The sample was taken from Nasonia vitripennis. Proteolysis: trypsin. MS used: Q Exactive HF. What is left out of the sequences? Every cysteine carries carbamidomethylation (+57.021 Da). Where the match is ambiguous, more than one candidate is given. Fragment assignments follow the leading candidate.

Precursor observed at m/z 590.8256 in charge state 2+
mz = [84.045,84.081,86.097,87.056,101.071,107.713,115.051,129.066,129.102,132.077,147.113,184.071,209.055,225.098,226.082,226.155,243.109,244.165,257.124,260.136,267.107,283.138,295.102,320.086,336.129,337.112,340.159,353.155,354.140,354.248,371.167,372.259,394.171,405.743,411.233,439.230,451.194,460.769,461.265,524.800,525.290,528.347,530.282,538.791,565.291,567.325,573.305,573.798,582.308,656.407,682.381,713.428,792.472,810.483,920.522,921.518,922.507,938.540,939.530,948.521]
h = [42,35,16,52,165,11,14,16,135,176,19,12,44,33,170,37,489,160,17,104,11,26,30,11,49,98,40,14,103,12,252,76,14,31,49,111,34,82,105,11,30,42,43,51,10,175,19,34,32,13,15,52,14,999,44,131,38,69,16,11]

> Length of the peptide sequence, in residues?
It has 12 residues.

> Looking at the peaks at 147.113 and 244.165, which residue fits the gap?
The gap is 97.052, which matches proline (P), residue mass 97.053.

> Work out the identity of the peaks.
y1 +K 147.113
y2 +P 244.165
y3 +K 372.259
y5 +GV 528.347
y7 +GA 656.407
y8 +G 713.428
y9 +P 810.483
y9^2 405.743
y10 +Q 938.540
b2 +NQ 243.109
b3 +Q 371.167
y1-H2O 129.102
y2-H2O 226.155
y3-H2O 354.248
y10-NH3 921.518
y10-NH3^2 461.265
y11-NH3^2 525.290
b2-H2O 225.098
b2-NH3 226.082
b3-H2O 353.155
b3-NH3 354.140
b4-NH3 451.194
a1 87.056
prec-NH3^2 582.308
int(GG) 115.051
int(GA) 129.066
int(QQ) 257.124
int(QPG) 283.138
int(QPGG) 340.159
int(PGGAGV) 439.230
immonium Q-NH3 84.045
immonium K-NH3 84.081
immonium Q 101.071

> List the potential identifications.
NQQPGGAGVKPK, probability 99%

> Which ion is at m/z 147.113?
The peak at m/z 147.113 is the ion y1, which here means the last residue (K), charge 1+.

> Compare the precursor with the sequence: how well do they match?
Against the calculated m/z of 590.8253, the error is +0.5 ppm.